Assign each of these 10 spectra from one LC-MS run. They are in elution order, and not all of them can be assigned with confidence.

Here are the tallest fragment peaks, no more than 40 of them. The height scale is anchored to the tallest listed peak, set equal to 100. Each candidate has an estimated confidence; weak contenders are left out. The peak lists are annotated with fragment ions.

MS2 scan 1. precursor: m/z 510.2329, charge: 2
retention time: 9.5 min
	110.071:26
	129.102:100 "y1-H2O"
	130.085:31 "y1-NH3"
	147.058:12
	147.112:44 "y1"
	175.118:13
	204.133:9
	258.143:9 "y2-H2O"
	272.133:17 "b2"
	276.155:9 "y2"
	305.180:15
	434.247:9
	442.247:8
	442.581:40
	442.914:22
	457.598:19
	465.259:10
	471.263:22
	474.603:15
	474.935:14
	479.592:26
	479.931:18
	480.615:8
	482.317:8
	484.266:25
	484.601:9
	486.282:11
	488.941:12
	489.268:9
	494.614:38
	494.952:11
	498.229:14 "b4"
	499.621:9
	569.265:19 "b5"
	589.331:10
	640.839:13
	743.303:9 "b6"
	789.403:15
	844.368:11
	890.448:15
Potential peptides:
- RDPEAC[+71.0371]EK at M+1: 90%

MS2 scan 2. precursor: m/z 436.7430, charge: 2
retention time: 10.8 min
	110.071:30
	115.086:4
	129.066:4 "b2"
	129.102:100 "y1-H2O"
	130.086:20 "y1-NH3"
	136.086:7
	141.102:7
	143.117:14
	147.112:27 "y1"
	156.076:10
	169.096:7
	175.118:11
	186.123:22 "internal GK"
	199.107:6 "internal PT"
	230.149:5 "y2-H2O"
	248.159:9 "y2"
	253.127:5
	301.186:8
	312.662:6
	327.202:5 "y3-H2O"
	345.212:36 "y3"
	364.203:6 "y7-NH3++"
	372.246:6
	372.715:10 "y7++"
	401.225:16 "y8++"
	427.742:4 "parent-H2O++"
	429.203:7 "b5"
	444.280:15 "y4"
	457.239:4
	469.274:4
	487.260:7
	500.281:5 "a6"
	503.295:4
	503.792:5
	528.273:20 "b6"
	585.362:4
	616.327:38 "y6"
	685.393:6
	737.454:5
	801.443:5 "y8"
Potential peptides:
- AGKGDVPTK: 99%
Backbone bonds with an ion: 7 of 8
Residues the ladder does not order: G4-D5

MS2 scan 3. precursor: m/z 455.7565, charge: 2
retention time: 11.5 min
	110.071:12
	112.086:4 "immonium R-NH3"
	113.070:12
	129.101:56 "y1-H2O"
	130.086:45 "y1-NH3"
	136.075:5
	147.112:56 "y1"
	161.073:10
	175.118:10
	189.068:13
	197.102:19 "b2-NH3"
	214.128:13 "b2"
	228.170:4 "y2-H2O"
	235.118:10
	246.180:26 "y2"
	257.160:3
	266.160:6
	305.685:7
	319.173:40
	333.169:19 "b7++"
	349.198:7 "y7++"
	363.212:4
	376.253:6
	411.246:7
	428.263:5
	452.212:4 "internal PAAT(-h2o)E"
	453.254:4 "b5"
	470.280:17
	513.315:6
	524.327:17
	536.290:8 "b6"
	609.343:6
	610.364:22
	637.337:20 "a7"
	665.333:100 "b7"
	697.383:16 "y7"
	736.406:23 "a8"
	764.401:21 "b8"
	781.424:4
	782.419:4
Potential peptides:
- GRPAAT(-h2o)EVK: 70%
- GRPAATE(-h2o)VK: 20%
Localization is not certain.

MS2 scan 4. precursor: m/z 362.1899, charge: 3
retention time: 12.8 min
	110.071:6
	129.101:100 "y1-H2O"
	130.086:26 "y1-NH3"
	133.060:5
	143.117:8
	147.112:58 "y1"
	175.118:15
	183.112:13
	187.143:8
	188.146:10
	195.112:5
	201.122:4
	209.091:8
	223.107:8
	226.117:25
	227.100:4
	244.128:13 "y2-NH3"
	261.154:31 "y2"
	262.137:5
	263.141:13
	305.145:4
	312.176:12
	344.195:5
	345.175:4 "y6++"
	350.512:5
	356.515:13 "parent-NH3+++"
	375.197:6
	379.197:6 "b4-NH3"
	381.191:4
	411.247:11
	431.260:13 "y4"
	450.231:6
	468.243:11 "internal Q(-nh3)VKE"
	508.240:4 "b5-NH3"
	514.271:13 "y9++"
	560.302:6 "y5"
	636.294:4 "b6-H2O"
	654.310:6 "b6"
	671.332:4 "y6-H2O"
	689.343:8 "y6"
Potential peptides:
- GQ(-nh3)VKEEGINK: 70%

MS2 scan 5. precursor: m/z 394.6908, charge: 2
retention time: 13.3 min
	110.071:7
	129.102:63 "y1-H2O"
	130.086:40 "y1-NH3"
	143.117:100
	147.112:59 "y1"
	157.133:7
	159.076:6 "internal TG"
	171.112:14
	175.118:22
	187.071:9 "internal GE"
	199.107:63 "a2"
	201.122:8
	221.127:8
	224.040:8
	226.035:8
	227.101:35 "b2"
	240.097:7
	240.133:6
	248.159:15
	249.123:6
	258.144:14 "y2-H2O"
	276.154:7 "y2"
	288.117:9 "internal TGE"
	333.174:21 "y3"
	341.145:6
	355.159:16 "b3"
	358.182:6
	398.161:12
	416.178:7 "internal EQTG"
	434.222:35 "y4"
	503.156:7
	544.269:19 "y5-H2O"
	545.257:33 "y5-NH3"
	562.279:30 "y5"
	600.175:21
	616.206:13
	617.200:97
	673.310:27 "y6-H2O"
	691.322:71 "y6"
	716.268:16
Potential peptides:
- PEQTGEK: 99%
Backbone bonds with an ion: 6 of 6
Residues the ladder does not order: none

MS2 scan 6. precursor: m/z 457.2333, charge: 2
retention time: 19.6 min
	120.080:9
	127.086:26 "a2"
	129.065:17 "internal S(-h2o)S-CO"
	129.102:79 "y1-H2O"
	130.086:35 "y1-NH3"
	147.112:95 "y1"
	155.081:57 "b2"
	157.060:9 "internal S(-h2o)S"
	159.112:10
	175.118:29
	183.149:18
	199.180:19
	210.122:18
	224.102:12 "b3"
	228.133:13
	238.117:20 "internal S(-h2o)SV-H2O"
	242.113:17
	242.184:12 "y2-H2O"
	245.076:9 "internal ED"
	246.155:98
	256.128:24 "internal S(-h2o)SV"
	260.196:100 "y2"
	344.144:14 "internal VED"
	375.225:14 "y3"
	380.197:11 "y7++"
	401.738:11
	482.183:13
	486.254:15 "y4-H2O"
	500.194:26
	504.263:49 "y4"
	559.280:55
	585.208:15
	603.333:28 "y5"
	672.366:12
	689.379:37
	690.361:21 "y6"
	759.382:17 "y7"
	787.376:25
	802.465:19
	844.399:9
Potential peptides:
- GPS(-h2o)SVEDIK: 75%
- GPSS(-h2o)VEDIK: 15%
Localization is not certain.

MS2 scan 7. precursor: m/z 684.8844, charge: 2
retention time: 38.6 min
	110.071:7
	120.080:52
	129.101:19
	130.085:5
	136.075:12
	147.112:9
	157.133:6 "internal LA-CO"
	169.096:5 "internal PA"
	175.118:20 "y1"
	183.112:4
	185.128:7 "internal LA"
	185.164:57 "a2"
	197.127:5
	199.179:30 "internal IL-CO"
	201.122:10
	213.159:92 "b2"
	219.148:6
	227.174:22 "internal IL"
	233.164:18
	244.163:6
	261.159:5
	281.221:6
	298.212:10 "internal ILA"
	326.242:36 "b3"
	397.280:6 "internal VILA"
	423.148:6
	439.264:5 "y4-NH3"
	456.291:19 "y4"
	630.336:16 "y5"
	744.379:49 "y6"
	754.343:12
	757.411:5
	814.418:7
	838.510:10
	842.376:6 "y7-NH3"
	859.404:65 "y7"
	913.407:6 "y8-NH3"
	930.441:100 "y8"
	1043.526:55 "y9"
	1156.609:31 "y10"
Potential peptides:
- LVILAN[+0.9840]NC[+71.0371]PALR: 90%

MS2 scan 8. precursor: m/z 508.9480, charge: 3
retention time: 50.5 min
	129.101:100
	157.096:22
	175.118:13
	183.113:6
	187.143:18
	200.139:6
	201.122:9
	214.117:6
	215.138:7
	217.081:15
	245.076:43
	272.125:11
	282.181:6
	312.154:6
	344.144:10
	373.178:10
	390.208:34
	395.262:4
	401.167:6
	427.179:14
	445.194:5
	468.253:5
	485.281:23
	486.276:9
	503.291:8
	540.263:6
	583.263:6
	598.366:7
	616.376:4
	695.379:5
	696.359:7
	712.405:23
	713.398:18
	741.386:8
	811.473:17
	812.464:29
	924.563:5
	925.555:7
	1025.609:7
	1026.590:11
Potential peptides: not identified

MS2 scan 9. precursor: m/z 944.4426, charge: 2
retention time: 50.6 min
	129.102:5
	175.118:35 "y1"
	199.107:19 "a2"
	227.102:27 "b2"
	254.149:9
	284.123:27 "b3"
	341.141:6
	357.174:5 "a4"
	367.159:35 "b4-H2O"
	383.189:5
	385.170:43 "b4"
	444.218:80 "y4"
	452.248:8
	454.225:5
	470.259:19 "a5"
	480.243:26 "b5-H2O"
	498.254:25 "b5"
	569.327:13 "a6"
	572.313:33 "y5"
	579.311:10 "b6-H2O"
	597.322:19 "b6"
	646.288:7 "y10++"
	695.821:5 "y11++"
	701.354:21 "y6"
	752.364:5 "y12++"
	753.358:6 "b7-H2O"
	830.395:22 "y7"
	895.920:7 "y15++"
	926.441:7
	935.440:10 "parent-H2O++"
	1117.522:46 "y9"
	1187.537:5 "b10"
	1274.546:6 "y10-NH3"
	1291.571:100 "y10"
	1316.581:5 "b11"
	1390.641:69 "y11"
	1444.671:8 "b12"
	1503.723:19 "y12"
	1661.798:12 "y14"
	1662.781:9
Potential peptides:
- PEGTIVC[+71.0371]C[+71.0371]LEEKPGDR: 90%

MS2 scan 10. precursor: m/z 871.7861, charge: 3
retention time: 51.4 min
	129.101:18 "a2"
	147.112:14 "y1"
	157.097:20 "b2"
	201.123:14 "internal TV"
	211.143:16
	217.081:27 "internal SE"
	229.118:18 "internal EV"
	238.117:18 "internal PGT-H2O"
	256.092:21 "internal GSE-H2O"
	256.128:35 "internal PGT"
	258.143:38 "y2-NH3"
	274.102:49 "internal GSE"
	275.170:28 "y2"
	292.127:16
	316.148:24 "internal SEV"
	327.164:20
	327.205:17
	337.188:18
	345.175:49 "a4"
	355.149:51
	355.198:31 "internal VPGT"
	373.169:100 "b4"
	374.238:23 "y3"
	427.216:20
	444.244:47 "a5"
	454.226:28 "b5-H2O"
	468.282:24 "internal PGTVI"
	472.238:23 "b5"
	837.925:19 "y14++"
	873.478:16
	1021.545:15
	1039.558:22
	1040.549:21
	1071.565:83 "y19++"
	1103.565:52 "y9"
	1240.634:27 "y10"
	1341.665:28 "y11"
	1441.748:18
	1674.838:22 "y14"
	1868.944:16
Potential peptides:
- VGSEVPGTVISFVTHPW(diox)DVSLVQK: 35%

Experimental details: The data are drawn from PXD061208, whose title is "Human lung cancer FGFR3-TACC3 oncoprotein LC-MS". Organism of origin: Homo sapiens. Proteins were digested with trypsin. How were the spectra acquired? On Orbitrap Exploris 480, using HCD.